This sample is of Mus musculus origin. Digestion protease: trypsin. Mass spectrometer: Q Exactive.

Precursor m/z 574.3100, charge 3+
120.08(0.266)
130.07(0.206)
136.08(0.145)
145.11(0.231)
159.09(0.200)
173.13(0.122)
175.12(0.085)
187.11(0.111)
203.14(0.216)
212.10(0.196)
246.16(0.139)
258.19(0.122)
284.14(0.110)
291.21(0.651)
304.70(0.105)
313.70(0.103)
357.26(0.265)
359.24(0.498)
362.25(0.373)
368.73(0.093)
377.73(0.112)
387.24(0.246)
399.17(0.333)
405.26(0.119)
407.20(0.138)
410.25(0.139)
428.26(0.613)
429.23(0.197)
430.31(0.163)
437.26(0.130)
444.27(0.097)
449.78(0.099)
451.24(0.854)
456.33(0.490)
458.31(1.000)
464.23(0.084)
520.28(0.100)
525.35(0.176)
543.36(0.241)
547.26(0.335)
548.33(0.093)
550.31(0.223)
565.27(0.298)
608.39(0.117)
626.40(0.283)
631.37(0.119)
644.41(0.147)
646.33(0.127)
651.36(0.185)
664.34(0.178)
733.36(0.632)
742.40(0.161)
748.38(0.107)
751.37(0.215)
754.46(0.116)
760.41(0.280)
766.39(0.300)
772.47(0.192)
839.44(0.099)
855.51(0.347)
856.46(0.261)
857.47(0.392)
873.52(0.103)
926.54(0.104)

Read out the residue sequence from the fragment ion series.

The precursor at m/z 574.3100, charge 3+, has a neutral mass of 1719.908 Da.

Starting from water plus a proton (19.018), the y series reads from the C-terminus:
y1 291.21: +272.19 = K(+144.10)
y2 451.24: +160.03 = C(+57.02)
y3 550.31: +99.07 = V
y4 651.36: +101.05 = T
y5 766.39: +115.03 = D
Step from the final y ion to the whole peptide (MH+): 954.53 = a gap that this step does not resolve

The b series goes from the N-terminus, and its starting value is a proton (1.007):
b1 246.16: +245.15 = T with the terminal +144.10
b2 359.24: +113.08 = L/I
b3 458.31: +99.07 = V
b(n) 856.46: +398.15 = a gap that this step does not resolve

Given the precursor mass, the b ion at 856.46 and the y ion at 766.39 break bonds that are 99.07 apart: V

Result: [+144.1021]-TLV<398.15>VDTVC[+57.0215]K[+144.1021], incomplete where a mass is shown. Leu and Ile weigh the same, so both are written L.

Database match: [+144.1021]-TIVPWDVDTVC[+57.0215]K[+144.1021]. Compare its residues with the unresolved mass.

398.15 Da is PWD, whose residues add up to 398.159.
Its calculated mass is 1719.911 Da, and the precursor gives 1719.908.

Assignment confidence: 0.99
Peak annotations: {"y1": 291.21, "y2": 451.24, "y3": 550.31, "y4": 651.36, "y5": 766.39, "b1": 246.16, "b2": 359.24, "b3": 458.31, "b6": 856.46, "y5-H2O": 748.38, "a3": 430.31, "int PWD": 399.17, "W immonium": 159.09, "tag ion": 145.11}